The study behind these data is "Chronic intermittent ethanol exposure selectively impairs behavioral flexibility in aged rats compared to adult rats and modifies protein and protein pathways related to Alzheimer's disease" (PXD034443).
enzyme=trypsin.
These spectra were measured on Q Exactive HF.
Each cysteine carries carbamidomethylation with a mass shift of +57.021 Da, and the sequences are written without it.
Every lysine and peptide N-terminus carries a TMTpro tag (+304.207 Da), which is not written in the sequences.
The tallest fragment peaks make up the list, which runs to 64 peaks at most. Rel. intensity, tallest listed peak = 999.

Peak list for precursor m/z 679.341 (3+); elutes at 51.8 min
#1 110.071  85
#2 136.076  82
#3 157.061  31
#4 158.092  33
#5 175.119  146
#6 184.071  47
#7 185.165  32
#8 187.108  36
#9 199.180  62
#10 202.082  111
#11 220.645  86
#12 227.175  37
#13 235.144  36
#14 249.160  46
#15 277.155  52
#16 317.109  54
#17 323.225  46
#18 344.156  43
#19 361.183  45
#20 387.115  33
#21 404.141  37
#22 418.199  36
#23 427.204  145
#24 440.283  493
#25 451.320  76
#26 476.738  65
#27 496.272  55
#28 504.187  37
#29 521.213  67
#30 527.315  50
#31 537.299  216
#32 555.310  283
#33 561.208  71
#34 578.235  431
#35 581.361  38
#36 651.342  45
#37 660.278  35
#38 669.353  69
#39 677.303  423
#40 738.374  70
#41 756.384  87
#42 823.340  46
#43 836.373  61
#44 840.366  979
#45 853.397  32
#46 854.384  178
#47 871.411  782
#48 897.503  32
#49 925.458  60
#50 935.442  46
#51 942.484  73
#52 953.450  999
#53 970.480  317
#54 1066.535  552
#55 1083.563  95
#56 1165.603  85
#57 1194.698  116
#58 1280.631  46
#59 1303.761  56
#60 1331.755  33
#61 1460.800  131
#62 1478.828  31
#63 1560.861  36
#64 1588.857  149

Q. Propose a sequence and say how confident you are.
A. YSNSDVIIYVGCGER (confidence 99%)

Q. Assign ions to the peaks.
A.
m/z 175.119: y1
m/z 361.183: y3
m/z 521.213: y4
m/z 578.235: y5
m/z 677.303: y6
m/z 840.366: y7
m/z 953.450: y8
m/z 1066.535: y9
m/z 1165.603: y10
m/z 1280.631: y11
m/z 555.310: b2
m/z 669.353: b3
m/z 756.384: b4
m/z 871.411: b5
m/z 970.480: b6
m/z 1083.563: b7
m/z 158.092: y1-NH3
m/z 344.156: y3-NH3
m/z 504.187: y4-NH3
m/z 561.208: y5-NH3
m/z 660.278: y6-NH3
m/z 823.340: y7-NH3
m/z 935.442: y8-H2O
m/z 537.299: b2-H2O
m/z 651.342: b3-H2O
m/z 738.374: b4-H2O
m/z 853.397: b5-H2O
m/z 854.384: b5-NH3
m/z 440.283: a1
m/z 527.315: a2
m/z 942.484: a6
m/z 184.071: internal SN-H2O
m/z 199.180: internal II-CO
m/z 202.082: internal SN
m/z 227.175: internal II
m/z 249.160: internal IY-CO
m/z 277.155: internal IY
m/z 317.109: internal NSD
m/z 404.141: internal SNSD
m/z 136.076: immonium Y
Looks chimeric with: KEEAAGHEQILTMDVK/4 at m/z 678.64, with y1 451.320, y5 897.503, b6 1194.698, b7 1331.755, b8 1460.800, b9 1588.857